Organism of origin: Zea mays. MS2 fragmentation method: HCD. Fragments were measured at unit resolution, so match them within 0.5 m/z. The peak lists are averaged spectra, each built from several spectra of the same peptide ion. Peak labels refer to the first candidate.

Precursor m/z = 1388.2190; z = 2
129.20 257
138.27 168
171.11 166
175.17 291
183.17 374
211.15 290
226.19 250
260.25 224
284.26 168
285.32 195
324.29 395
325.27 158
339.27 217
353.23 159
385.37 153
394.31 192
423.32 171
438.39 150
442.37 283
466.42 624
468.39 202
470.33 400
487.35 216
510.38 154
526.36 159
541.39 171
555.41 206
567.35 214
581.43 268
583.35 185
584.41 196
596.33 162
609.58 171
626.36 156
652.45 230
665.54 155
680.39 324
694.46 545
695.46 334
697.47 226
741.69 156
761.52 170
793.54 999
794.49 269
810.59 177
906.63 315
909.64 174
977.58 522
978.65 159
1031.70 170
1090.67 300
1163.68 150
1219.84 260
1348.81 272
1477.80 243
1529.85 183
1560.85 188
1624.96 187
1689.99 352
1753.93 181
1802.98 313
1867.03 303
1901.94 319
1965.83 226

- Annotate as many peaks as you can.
  466.42 [y3], 581.43 [y4], 694.46 [y5], 793.54 [y6], 906.63 [y7], 977.58 [y8], 1090.67 [y9], 1219.84 [y10], 1348.81 [y11], 1477.80 [y12], 1624.96 [y13], 1753.93 [y14], 1867.03 [y15], 260.25 [b3], 487.35 [b5], 584.41 [b6], 697.47 [b7], 810.59 [b8], 909.64 [b9], 470.33 [b5-NH3], 567.35 [b6-NH3], 680.39 [b7-NH3], 175.17 [y1 or a2], 794.49 [y6 13C], 978.65 [y8 13C]

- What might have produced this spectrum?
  {"AMGLNPIIVLEM(+15.99)EEELAIVLDQYR": "99%"}

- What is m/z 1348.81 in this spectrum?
  The m/z 1348.81 peak is y11, meaning the last 11 residues (EELAIVLDQYR), charge 1+.

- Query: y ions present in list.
  y3, y4, y5, y6, y7, y8, y9, y10, y11, y12, y13, y14 and y15.

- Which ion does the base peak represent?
  The signal at m/z 793.54 is annotated y6: the last 6 residues (VLDQYR), charge 1+.